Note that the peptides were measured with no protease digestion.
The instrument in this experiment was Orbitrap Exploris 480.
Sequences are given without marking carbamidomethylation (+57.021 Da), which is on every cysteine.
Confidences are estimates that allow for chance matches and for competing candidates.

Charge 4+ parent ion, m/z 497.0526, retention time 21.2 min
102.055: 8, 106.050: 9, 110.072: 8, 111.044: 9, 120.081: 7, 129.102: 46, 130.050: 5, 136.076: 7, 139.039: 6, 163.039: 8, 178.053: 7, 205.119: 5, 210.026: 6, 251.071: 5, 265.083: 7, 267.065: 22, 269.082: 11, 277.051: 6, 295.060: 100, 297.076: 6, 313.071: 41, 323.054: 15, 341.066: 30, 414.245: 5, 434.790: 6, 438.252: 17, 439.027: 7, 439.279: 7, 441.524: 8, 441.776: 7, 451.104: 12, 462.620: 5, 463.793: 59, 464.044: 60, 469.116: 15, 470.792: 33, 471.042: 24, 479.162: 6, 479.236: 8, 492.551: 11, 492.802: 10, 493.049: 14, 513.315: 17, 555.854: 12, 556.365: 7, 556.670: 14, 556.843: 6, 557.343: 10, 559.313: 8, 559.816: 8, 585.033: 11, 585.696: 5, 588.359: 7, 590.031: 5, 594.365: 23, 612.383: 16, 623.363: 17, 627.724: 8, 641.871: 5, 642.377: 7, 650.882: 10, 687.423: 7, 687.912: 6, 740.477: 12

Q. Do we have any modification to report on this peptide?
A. Nope.

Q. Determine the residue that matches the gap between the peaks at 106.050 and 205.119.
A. Spacing 99.069 -> valine (V), residue mass 99.068.

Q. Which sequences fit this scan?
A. SRAVVVKKIETRDGKLVS (prob. 0.99)

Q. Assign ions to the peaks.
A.
106.050  y1
205.119  y2
438.252  y8^2
559.313  y10^2
623.363  y11^2
414.245  b4
513.315  b5
612.383  b6
740.477  b7
434.790  b8^2
555.854  b10^2
556.670  b15^3
594.365  b16^3
492.551  precursor-18^4
492.802  precursor-17^4
102.055  immonium E
493.049  precursor-17^4 iso1
559.816  y10^2 iso1

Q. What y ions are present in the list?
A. y1, y2, y8, y10 and y11.

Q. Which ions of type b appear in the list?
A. b4, b5, b6, b7, b8, b10, b15 and b16.